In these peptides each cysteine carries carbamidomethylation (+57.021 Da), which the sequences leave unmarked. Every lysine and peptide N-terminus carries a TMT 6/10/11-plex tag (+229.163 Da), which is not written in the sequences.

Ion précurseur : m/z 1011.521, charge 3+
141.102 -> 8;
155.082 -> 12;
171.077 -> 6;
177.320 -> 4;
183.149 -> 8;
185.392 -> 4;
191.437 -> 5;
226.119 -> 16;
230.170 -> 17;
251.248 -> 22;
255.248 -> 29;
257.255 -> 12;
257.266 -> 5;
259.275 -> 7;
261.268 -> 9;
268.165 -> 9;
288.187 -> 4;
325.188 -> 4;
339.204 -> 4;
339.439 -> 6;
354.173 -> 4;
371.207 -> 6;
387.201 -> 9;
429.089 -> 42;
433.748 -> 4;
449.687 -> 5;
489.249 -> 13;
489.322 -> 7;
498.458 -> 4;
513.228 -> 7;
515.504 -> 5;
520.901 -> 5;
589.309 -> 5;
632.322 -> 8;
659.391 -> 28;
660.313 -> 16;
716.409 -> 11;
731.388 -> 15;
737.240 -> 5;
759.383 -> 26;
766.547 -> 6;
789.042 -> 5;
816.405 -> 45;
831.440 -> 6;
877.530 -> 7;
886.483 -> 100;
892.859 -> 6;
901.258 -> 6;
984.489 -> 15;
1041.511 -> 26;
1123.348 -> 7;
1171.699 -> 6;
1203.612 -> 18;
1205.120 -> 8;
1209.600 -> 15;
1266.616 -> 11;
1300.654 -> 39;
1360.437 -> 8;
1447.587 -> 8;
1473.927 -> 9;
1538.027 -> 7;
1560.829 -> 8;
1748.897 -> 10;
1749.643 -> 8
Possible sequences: {"GSDGNVGPAGPAGPLGAAGPP(+15.99)GFP(+15.99)GGP(+15.99)GP(+15.99)K": 0.40}
Ions assigned: 155.082 -> int(GP); 171.077 -> int(P(+15.99)G); 226.119 -> int(GPA); 230.170 -> cleaved tag; 268.165 -> int(GPL); 325.188 -> int(VGPA); 339.204 -> int(AGPL); 489.249 -> b3; 489.322 -> y2; 632.322 -> a5; 659.391 -> y4; 660.313 -> b5; 716.409 -> y5; 731.388 -> a6; 759.383 -> b6; 816.405 -> b7; 886.483 -> y7; 984.489 -> b9; 1041.511 -> b10; 1203.612 -> y10; 1209.600 -> b12; 1266.616 -> b13; 1300.654 -> y11

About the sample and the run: Source organism: Cyprinodon variegatus. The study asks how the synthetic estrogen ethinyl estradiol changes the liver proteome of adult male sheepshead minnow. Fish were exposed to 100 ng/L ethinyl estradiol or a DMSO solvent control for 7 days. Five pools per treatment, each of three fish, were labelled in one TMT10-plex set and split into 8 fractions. Sample conditions: run type: fraction series; material: liver; sex: male; TMT mix: 5 ethinyl estradiol 100 ng/L pools and 5 solvent control (DMSO) pools; time: 7 days exposure. Digestion: trypsin. For these measurements the instrument was LTQ Orbitrap Elite.